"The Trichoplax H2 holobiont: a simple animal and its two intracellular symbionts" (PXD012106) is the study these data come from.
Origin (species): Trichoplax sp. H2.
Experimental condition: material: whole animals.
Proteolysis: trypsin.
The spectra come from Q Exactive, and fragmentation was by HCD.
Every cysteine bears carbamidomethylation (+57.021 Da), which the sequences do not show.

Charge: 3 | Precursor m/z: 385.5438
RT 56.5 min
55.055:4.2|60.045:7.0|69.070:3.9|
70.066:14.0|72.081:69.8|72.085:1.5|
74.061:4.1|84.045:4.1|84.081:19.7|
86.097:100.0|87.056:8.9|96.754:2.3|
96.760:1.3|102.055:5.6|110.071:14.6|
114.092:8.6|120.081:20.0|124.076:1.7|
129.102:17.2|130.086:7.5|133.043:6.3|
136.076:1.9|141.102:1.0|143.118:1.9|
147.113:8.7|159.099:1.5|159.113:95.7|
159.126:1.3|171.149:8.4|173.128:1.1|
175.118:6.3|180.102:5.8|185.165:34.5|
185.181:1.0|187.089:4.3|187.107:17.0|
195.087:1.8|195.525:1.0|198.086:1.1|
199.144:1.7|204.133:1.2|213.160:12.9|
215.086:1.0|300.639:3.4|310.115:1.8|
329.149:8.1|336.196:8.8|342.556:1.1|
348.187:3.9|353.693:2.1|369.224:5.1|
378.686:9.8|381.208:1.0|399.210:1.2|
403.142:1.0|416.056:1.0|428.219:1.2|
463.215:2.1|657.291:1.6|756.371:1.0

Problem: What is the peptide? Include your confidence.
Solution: SVLVVGHDGSGK (prob. 99%)

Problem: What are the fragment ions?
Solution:
mz,ion
60.045,a1
72.081,immonium V
74.061,y1^2
84.081,immonium K-NH3
86.097,immonium L/I
110.071,immonium H
129.102,y1-H2O
130.086,y1-NH3
147.113,y1
159.113,a2
171.149,internal VV-CO
185.165,internal VL-CO
187.107,b2
195.087,internal GH
199.144,internal VV
204.133,y2
213.160,internal VL
300.639,y6^2
310.115,internal GHD
329.149,y7^2
348.187,y4
378.686,y8^2
428.219,y9^2
463.215,y5
657.291,y7
756.371,y8